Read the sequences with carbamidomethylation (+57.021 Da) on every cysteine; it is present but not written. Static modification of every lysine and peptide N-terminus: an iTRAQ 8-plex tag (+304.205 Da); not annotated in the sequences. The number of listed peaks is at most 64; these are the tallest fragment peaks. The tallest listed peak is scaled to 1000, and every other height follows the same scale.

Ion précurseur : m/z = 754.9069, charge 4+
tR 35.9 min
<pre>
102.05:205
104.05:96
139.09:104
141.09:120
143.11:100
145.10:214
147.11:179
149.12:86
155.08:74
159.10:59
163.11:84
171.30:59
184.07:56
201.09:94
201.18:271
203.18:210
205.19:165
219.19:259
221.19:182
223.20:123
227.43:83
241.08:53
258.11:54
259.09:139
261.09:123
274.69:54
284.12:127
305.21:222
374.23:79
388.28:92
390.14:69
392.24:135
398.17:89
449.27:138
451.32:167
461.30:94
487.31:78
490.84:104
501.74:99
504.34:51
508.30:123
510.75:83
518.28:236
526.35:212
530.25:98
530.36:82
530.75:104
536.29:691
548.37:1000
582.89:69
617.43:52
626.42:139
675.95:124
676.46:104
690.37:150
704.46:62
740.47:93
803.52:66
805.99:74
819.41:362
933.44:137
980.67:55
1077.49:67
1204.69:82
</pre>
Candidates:
#1 SGSPGENSGAEEMEVSLAKPK | 0.99
Modifications: only the fixed ones; Formula: C107[13C]21H214N33[15N]3O44S; Mass error: +1.1 ppm; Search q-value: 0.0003; Neutral mass: 3015.598 Da; Order not fixed by the main ion series: P4-G5, S8-G9, A10-E12
Interpreted peaks:
<pre>
102.05:205 <imm. E>
104.05:96 <imm. M>
139.09:104 <n/a>
141.09:120 <n/a>
143.11:100 <n/a>
145.10:214 <n/a>
147.11:179 <n/a>
149.12:86 <n/a>
155.08:74 <internal PG>
159.10:59 <n/a>
163.11:84 <n/a>
171.30:59 <n/a>
184.07:56 <n/a>
201.09:94 <internal AE>
201.18:271 <n/a>
203.18:210 <n/a>
205.19:165 <n/a>
219.19:259 <n/a>
221.19:182 <n/a>
223.20:123 <n/a>
227.43:83 <n/a>
241.08:53 <n/a>
258.11:54 <internal GAE>
259.09:139 <internal EE>
261.09:123 <n/a>
274.69:54 <y2(2+)>
284.12:127 <internal PGE>
305.21:222 <intact tag>
374.23:79 <n/a>
388.28:92 <n/a>
390.14:69 <n/a>
392.24:135 <b1>
398.17:89 <internal PGEN>
449.27:138 <b2>
451.32:167 <y1>
461.30:94 <n/a>
487.31:78 <n/a>
490.84:104 <y3(2+)>
501.74:99 <n/a>
504.34:51 <internal AK>
508.30:123 <a3>
510.75:83 <n/a>
518.28:236 <b3-H2O>
526.35:212 <y4(2+)>
530.25:98 <n/a>
530.36:82 <y2-H2O>
530.75:104 <n/a>
536.29:691 <b3>
548.37:1000 <y2>
582.89:69 <y5(2+)>
617.43:52 <internal LAK>
626.42:139 <y6(2+)>
675.95:124 <y7(2+)>
676.46:104 <n/a>
690.37:150 <b5>
704.46:62 <internal SLAK>
740.47:93 <y8(2+)>
803.52:66 <n/a>
805.99:74 <y9(2+)>
819.41:362 <b6>
933.44:137 <b7>
980.67:55 <y3>
1077.49:67 <b9>
1204.69:82 <n/a>
</pre>

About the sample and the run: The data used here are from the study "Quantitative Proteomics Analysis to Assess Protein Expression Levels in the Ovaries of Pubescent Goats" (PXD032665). Sample: Capra hircus. Sample conditions: strain: Anhui white goat; material: ovary; itraq mix: prepubertal and pubertal ovaries. Protein cleavage by trypsin. Tandem mass spectra were obtained on Q Exactive HF.